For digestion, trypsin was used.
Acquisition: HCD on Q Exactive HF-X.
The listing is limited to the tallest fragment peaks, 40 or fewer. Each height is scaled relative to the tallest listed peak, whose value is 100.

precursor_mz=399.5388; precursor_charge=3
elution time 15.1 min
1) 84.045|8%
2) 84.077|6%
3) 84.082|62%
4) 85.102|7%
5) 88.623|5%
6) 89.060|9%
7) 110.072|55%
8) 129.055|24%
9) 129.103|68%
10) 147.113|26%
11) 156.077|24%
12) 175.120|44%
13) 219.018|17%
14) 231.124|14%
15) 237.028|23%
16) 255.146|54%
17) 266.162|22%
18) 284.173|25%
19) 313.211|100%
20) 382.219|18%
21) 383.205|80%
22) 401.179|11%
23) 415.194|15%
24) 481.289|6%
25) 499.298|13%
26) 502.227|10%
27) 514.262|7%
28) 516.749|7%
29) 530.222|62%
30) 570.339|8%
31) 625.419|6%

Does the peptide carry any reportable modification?
No modifications to list.

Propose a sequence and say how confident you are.
DREEPASKHK
Est. probability: 99%

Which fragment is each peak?
84.05  imm E-H2O
84.08  imm K-NH3
110.07  imm H
129.10  y1-H2O
147.11  y1
266.16  y2-H2O
284.17  y2
401.18  b3
415.19  REE internal
481.29  y4-H2O
499.30  y4
502.23  a4
516.75  b9-H2O++
530.22  b4
570.34  y5

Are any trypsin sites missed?
n = 2; after R2 and K8.

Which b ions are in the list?
b3 and b4.

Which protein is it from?
Lupus La protein homolog (Ssb, P32067), residues 397 to 406.